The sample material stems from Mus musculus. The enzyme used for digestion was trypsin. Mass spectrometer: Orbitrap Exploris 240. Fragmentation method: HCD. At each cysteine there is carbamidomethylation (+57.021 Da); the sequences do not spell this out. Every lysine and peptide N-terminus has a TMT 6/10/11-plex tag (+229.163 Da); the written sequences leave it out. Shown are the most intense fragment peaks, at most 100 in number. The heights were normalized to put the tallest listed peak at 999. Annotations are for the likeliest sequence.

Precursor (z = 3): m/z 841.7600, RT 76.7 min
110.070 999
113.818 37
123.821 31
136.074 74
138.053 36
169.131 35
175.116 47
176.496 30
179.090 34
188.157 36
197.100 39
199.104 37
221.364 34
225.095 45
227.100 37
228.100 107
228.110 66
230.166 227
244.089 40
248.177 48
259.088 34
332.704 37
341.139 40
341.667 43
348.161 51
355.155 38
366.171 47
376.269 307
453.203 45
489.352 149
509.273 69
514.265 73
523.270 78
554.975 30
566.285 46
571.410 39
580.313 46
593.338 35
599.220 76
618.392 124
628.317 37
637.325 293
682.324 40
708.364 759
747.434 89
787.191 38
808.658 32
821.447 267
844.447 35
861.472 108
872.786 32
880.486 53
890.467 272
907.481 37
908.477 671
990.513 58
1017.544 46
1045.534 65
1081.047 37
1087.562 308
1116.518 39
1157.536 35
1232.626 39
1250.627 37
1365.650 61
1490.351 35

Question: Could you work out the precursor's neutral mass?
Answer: Take the m/z, subtract 1.00728, multiply what remains by 3, and you get 2522.258 Da.

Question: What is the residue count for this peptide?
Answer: The peptide is 17 residues long.

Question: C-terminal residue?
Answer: Lysine (K)

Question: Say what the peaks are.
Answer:
ion	m/z
imm. H	110.070
imm. Y	136.074
int SH-CO	197.100
int PE-CO	199.104
int SH	225.095
int PE	227.100
whole tag	230.166
int EN	244.089
int EE	259.088
int PEN	341.139
int HID	366.171
y1	376.269
int DISH	453.203
y2	489.352
b7-H2O++	514.265
b7++	523.270
b3	593.338
int PENEE	599.220
y3	618.392
b9-H2O++	628.317
b9++	637.325
b4	708.364
y4	747.434
b5	821.447
y5-NH3	844.447
y5	861.472
a6	880.486
b6-H2O	890.467
b6	908.477
y6	990.513
a7	1017.544
b7	1045.534
y7	1087.562
y8-H2O	1232.626
y8	1250.627
y9	1365.650

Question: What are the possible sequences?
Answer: YSLDISHIDYPENEEIK
Certainty: 99%

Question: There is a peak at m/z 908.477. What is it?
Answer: The ion b6 accounts for m/z 908.477: the first 6 residues (YSLDIS), charge 1+.

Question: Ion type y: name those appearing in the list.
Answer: y1, y2, y3, y4, y5, y6, y7, y8 and y9.